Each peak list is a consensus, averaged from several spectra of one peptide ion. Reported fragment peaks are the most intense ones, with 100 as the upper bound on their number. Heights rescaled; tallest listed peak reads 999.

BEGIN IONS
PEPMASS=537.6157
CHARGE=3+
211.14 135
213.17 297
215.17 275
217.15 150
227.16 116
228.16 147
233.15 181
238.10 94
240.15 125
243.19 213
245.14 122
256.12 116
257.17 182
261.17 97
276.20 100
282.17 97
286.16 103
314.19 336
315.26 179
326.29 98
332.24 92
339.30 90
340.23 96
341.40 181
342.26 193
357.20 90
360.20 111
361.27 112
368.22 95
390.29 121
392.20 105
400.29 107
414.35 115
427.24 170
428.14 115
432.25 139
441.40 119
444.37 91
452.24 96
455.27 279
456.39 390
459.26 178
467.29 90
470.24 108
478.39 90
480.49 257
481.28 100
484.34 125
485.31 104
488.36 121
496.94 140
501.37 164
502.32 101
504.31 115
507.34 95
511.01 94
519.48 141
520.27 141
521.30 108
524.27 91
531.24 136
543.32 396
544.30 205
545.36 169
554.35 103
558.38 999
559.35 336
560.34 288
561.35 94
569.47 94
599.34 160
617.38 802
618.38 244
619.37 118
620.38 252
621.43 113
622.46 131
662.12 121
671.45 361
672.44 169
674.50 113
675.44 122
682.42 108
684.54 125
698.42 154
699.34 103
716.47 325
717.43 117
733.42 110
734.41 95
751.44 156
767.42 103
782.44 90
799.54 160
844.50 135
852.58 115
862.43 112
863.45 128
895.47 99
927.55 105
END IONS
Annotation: 459.26 [y4]; 560.34 [y5 +T]; 617.38 [y6 +G]; 716.47 [y7 +V]; 844.50 [y8 +Q]; 261.17 [b2 +LF]; 620.38 [b5 +DPF]; 767.42 [b6 +F]; 895.47 [b7 +Q]; 543.32 [y5-NH3]; 599.34 [y6-H2O]; 243.19 [b2-H2O]; 455.27 [b4-H2O]; 233.15 [a2]; 561.35 [y5 M+1]; 621.43 [b5 M+1]; 717.43 [y7 M+1]
Best hit: LFDPFFQVGTGVQR 99%
Intensity explained: 24%; Bond coverage: 7 of 13; From protein: Sensor histidine kinase RcsC (rcsC, P0DMC5)

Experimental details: The specimen is from Escherichia coli. Fragment ions were generated by HCD. Fragment masses are of low resolution, good to about 0.5 m/z.